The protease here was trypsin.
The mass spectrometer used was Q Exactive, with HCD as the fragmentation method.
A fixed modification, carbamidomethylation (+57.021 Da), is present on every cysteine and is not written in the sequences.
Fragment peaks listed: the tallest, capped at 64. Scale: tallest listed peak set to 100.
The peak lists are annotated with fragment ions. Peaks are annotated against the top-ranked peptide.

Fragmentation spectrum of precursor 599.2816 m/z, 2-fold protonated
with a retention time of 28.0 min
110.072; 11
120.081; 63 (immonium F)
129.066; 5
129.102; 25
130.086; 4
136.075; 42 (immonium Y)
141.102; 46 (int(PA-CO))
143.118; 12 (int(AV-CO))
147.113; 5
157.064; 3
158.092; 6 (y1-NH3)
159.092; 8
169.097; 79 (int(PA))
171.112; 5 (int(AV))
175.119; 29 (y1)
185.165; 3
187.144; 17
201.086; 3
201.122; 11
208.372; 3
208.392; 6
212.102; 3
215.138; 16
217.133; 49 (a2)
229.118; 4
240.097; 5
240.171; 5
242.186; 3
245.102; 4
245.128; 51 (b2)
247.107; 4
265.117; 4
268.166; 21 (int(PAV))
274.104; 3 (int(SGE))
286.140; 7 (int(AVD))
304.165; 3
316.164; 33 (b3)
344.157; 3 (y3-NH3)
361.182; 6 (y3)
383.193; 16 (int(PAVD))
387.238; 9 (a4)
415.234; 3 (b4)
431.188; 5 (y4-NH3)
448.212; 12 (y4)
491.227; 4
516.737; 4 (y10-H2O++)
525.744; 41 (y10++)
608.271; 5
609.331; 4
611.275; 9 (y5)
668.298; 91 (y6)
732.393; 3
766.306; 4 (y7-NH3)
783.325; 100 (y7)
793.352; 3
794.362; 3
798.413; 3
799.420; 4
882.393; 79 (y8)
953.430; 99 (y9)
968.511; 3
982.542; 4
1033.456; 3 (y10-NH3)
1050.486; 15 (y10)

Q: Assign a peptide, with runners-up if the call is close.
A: FPAVDGYSGER
Assignment confidence: 99%